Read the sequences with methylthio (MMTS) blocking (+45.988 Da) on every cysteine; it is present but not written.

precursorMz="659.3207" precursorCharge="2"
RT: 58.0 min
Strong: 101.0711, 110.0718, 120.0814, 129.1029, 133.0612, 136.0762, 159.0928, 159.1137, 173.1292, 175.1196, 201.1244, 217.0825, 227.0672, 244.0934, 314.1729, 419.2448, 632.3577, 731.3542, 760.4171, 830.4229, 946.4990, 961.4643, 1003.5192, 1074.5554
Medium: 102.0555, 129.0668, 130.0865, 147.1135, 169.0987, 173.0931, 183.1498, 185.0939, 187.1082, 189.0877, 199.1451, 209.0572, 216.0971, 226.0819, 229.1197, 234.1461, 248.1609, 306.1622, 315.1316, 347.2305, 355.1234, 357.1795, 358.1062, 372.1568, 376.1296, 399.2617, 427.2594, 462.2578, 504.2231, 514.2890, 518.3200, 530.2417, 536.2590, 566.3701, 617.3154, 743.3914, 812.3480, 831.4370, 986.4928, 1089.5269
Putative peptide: DQAGWQNVLMR [99%]
Theoretical neutral mass: 1316.6296 Da; Precursor error: -2.1 ppm; Intensity explained: 46%; Bond coverage: 9 of 10; From protein: Saccharopine dehydrogenase [NAD(+), L-lysine-forming] (LYS1, P38998); Taxon: Saccharomyces cerevisiae; Precursor neutral mass: 1316.627 Da
Annotated peaks: 1003.5192: y8, 1074.5554: y9, 244.0934: b2, 760.4171: y6, 946.4990: y7, 632.3577: y5, 159.0928: imm(W), 175.1196: y1, 101.0711: imm(Q), 227.0672: b2-17, 419.2448: y3, 315.1316: b3, 306.1622: y2, 743.3914: y6-17, 226.0819: b2-18, 518.3200: y4, 355.1234: b4-17, 216.0971: a2, 129.0668: internal AG, 372.1568: b4, 986.4928: y8-17

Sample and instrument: Sample origin: Saccharomyces cerevisiae. Experimental condition: material: mitochondria; method: Orbitrap Exploris 480, DDA positive mode. The digest was prepared with trypsin.